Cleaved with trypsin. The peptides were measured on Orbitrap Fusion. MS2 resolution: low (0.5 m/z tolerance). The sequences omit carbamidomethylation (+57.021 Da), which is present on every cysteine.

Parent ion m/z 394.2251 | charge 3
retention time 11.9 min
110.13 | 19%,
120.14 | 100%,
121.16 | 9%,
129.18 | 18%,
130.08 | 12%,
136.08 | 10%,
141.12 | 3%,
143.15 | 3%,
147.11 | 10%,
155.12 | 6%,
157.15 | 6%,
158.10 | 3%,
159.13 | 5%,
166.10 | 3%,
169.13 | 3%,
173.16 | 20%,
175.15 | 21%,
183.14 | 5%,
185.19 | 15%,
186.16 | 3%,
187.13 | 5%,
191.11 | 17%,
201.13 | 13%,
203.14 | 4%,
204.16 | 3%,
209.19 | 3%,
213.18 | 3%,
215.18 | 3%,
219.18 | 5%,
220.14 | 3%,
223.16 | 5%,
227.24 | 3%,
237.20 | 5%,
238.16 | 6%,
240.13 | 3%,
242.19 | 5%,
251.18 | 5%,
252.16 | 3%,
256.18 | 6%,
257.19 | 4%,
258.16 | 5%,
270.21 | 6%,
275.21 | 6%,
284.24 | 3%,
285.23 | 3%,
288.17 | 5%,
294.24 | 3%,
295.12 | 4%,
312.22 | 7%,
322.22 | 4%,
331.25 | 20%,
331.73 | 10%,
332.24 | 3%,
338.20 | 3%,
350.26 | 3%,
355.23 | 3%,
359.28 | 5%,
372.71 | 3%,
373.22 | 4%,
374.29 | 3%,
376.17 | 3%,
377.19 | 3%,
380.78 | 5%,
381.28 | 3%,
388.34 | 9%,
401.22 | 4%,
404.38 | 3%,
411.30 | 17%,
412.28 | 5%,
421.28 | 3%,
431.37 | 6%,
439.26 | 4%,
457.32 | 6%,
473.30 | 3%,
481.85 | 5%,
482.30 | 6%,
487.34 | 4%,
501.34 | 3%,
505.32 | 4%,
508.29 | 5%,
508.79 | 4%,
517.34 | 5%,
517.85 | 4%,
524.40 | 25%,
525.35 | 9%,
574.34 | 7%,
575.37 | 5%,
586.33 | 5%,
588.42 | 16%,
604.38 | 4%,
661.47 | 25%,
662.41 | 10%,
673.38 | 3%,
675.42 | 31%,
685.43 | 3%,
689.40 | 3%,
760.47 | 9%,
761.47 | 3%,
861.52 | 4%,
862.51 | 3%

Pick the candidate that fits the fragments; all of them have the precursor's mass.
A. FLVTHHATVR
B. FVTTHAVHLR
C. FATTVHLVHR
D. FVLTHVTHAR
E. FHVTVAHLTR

Chosen: C (FATTVHLVHR). Matched fragment ions of the b and y series: 4 for A, 6 for B, 14 for C, 4 for D and 4 for E.

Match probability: 0.99
Annotated peaks:
| m/z | ion |
|---|---|
| 175.15 | y_1 |
| 312.22 | y_2 |
| 411.30 | y_3 |
| 524.40 | y_4 |
| 661.47 | y_5 |
| 331.25 | y_5²⁺ |
| 760.47 | y_6 |
| 861.52 | y_7 |
| 219.18 | b_2 |
| 421.28 | b_4 |
| 201.13 | b_2-H2O |
| 191.11 | a_2 |
| 388.34 | prec-H2O³⁺ |
| 110.13 | imm H |
| 120.14 | imm F |
| 412.28 | y_3 M+1 |
| 525.35 | y_4 M+1 |
| 662.41 | y_5 M+1 |
| 761.47 | y_6 M+1 |
| 862.51 | y_7 M+1 |